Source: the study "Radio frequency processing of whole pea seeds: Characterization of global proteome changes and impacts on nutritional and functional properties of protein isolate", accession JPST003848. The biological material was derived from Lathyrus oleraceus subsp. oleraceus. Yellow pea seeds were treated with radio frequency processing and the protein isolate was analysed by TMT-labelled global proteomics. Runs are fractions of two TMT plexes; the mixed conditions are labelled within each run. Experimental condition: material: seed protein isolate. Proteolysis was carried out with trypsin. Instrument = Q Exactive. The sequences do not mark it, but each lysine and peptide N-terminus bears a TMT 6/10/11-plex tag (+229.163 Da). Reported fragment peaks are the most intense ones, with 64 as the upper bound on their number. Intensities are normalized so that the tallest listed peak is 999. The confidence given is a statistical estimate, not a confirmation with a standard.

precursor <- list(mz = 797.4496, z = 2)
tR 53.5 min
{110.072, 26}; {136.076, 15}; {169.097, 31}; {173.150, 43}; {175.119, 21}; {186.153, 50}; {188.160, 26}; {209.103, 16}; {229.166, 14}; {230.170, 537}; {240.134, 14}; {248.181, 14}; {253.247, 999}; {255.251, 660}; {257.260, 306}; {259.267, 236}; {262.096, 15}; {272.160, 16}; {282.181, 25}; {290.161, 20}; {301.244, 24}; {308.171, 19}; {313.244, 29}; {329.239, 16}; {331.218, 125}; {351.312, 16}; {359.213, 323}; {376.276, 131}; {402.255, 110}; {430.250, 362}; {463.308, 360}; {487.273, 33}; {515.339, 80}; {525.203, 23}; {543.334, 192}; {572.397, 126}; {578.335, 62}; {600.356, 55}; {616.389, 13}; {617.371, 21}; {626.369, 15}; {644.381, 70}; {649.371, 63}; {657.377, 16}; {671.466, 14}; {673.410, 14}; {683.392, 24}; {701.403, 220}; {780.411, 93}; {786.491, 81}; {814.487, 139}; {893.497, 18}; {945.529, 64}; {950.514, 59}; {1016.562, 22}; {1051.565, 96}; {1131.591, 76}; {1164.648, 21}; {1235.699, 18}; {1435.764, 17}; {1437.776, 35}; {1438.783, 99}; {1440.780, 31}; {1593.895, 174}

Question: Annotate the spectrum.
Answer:
376.276: y1 +K
463.308: y2 +S
578.335: y3 +D
649.371: y4 +A
780.411: y5 +M
893.497: y6 +I
950.514: y7 +G
1051.565: y8 +T
1164.648: y9 +I
359.213: b1 +E
430.250: b2 +A
543.334: b3 +I
644.381: b4 +T
701.403: b5 +G
814.487: b6 +I
945.529: b7 +M
1016.562: b8 +A
1131.591: b9 +D
626.369: b4-H2O
683.392: b5-H2O
331.218: a1
402.255: a2
515.339: a3
616.389: a4
673.410: a5
786.491: a6
1593.895: precursor
272.160: int ITG
230.170: tag ion

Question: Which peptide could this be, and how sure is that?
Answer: EAITGIMADSK (confidence 0.99)

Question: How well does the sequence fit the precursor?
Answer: The deviation from the calculated m/z of 797.4497 is -0.2 ppm.

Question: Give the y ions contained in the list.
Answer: y1, y2, y3, y4, y5, y6, y7, y8 and y9.